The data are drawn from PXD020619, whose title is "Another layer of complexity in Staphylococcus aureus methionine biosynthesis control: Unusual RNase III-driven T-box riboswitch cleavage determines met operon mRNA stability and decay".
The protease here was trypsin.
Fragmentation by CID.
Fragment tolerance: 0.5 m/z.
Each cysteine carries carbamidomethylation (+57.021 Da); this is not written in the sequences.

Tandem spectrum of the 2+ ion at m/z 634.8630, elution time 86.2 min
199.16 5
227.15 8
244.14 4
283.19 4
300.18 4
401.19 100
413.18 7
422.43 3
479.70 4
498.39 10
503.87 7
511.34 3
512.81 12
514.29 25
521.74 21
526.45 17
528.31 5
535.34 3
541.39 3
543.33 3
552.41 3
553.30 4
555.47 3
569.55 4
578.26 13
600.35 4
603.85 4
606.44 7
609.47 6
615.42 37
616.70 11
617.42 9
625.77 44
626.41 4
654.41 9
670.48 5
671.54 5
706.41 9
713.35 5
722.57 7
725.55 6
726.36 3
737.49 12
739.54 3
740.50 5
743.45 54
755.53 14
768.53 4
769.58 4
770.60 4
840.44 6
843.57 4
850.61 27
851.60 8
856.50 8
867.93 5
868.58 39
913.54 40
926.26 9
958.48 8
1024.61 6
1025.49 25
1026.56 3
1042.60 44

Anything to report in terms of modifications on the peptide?
No modifications to list.

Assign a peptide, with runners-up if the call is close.
ILEGLQTLPER
Estimated confidence: 99%

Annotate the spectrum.
199.16: a2, 227.15: b2, 401.19: y3, 413.18: b4, 498.39: a5, 512.81: y9-H2O²⁺, 514.29: y4, 521.74: y9²⁺, 526.45: b5, 578.26: y10²⁺, 615.42: y5, 625.77: precursor-H2O²⁺, 654.41: b6, 737.49: b7-H2O, 743.45: y6, 755.53: b7, 850.61: b8-H2O, 851.60: b8-H2O M+1, 856.50: y7, 868.58: b8, 913.54: y8, 1024.61: y9-H2O, 1025.49: y9-NH3, 1026.56: y9-NH3 M+1, 1042.60: y9

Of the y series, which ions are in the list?
y3, y4, y5, y6, y7, y8, y9 and y10.

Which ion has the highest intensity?
That peak, m/z 401.19, is y3: the last 3 residues (PER), charge 1+.